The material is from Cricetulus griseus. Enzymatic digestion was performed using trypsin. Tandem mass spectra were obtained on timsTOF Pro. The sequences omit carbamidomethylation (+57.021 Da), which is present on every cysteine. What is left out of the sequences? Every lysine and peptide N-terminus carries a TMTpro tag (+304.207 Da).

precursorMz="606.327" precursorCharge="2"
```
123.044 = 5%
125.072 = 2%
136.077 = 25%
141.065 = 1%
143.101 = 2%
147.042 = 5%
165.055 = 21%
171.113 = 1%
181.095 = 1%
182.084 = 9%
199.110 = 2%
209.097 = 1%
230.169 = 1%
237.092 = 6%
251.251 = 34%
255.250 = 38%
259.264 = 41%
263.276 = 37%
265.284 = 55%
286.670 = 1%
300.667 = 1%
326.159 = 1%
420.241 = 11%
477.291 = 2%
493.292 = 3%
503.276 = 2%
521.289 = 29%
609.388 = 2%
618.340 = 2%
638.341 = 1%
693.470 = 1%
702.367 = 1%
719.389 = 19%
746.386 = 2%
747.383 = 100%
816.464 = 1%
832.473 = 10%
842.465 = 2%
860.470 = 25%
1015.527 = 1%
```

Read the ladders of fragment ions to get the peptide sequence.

In neutral form, the 2+ precursor at m/z 606.327 has a mass of 1210.639 Da.

b-ion series, N-terminus onward, starting at 1.007 (a proton):
b1 420.241: +419.234 = D with the terminal +304.21
b2 521.289: +101.048 = T
b3 618.340: +97.051 = P
b4 747.383: +129.043 = E
b5 860.470: +113.087 = L/I
The last b ion falls 333.17 short of MH+ minus water, which corresponds to a gap consistent with F + W

Together the steps give DTPEL[gap 333.17], with each open stretch written as its mass. Leu and Ile weigh the same, so both are written L.

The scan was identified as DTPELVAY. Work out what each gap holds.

The gap of 333.17 is VAY, calculated 333.169.
Whole peptide: calculated 1210.641 Da, measured 1210.639.

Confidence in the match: 98%
Peak annotations: immonium Y at 136.077; int VA at 171.113; y_1 at 182.084; b_1 at 420.241; a_2 at 493.292; b_2-18 at 503.276; b_2 at 521.289; b_3 at 618.340; a_4 at 719.389; b_4 at 747.383; a_5 at 832.473; b_5-18 at 842.465; b_5 at 860.470